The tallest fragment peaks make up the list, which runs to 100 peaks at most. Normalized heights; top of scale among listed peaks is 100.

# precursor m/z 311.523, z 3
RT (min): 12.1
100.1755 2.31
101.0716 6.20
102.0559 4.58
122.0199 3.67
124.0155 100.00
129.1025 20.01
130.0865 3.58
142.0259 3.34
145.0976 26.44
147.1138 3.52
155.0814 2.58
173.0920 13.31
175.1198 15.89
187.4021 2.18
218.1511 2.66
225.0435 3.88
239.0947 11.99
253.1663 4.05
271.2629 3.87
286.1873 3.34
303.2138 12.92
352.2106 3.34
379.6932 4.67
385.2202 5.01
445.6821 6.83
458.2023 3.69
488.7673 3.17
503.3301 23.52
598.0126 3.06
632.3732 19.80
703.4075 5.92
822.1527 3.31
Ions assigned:
m/z 175.1198: y1
m/z 303.2138: y2
m/z 503.3301: y4
m/z 632.3732: y5
m/z 703.4075: y6
m/z 352.2106: y6++
m/z 286.1873: y2-NH3
m/z 102.0559: imm. E
Potential peptides:
#1 KTAESLKR (prob. 99%)
Mods: none
Formula: C39H73N13O13
Calculated mass: 931.5451 Da
Share of listed intensity explained: 27%
Backbone bonds with an ion: 5 of 7
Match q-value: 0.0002
From protein: Aldehyde oxidase/xanthine dehydrogenase a/b hammerhead domain-containing protein (HMPREF9195_01260, A0AA87TGM8)
Location: 540-547
Residues whose order the peaks leave open: K1-T2, S5-L6

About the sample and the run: Experimental condition: material: cell pellet. The protein sample was treated with trypsin for digestion. Instrument for these spectra: Q Exactive.